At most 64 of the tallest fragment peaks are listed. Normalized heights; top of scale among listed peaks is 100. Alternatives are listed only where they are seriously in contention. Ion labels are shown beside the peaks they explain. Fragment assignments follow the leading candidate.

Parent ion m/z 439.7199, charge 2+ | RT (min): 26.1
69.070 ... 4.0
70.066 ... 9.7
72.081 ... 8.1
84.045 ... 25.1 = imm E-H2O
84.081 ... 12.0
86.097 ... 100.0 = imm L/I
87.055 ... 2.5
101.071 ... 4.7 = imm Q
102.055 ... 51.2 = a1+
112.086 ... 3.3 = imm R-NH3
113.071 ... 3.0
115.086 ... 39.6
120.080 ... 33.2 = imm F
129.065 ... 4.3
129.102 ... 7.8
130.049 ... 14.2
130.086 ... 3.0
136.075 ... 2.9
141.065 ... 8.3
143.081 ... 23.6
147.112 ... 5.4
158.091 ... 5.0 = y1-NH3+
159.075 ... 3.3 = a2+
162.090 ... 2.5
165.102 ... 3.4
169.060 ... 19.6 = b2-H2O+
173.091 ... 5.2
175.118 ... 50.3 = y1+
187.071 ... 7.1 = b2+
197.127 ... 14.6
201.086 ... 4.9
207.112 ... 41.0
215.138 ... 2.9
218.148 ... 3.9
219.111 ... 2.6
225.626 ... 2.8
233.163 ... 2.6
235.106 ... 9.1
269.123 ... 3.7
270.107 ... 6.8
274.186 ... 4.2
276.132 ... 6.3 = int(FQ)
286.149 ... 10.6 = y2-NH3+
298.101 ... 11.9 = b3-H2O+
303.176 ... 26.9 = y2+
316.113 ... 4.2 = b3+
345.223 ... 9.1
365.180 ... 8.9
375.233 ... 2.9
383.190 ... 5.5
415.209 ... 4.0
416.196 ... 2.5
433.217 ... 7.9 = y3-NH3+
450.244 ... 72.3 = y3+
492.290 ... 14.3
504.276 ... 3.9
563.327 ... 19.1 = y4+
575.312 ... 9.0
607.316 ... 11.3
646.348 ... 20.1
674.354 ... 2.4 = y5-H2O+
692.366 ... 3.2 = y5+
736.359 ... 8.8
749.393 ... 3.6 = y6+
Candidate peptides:
  EGEIFQR (almost certain, 99%)
Error: -4.7 ppm
Matched intensity: 57%
Cleavages seen: 6 of 6
Protein match: Outer membrane protein assembly factor BamA (NITMOv2_3540, A0A0K2GH52)
Location: 321-327
Organism: Nitrospira moscoviensis
Observed mass: 877.425 Da
Order taken from the database: none
Looks chimeric with: AAEDFAVR, 2+, precursor 439.72. Ions: b2+ at 143.081 | y2+ at 274.186 | y3+ at 345.223 | y4+ at 492.290 | y5+ at 607.316 | y6+ at 736.359

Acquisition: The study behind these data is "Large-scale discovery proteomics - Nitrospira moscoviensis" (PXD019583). The biological material was derived from Nitrospira moscoviensis. Conditions of this sample: run type: fraction series; strain: M-1; genome: NZ_CP011801.1; material: cells; medium: NOB mineral salts medium with nitrite; setting: membrane bioreactor, steady state; extract: soluble protein fraction, high pH reversed-phase fractionated; fraction: high pH fraction 2. Cleavage enzyme: trypsin. Analysis was carried out on Q Exactive.